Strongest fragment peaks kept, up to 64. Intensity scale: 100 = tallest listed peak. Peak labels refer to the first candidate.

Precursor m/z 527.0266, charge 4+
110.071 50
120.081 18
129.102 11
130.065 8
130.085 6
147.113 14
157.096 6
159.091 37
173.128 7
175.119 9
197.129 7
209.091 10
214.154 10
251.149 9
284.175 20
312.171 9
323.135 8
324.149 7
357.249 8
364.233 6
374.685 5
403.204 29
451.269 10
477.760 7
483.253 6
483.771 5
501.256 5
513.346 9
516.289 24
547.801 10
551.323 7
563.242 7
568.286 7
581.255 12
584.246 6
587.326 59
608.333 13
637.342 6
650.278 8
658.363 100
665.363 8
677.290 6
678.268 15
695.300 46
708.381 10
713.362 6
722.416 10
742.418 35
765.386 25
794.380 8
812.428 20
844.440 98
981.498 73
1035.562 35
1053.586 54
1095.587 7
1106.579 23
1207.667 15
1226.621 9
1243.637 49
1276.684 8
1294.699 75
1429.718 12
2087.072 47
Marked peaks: 175.119 is y(1) +R, 403.204 is y(3) +NN, 516.289 is y(4) +I, 587.326 is y(5) +A, 658.363 is y(6) +A, 844.440 is y(7) +W, 981.498 is y(8) +H, 547.801 is y(9)++ +L, 1207.667 is y(10) +L, 1294.699 is y(11) +S, 483.253 is b(12)+++, 1276.684 is y(11)-H2O, 209.091 is b(2)-NH3, 323.135 is b(3)-H2O, 581.255 is b(5)-NH3, 695.300 is b(6)-NH3, 1106.579 is b(10)-H2O, 1243.637 is b(11)-H2O, 1429.718 is b(12)-H2O, 251.149 is internal-LH, 364.233 is internal-LLH, 451.269 is internal-SLLH, 110.071 is H immonium, 159.091 is W immonium
Peptide: QPDKENVSLLHWAAINNR
Confidence in the match: 0.99
Modifications: none | Theoretical neutral mass: 2104.0814 Da | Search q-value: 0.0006

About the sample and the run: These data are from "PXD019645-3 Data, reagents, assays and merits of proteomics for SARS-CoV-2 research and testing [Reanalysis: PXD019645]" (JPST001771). The peptides come from proteins digested with trypsin. Acquired on Orbitrap Fusion Lumos.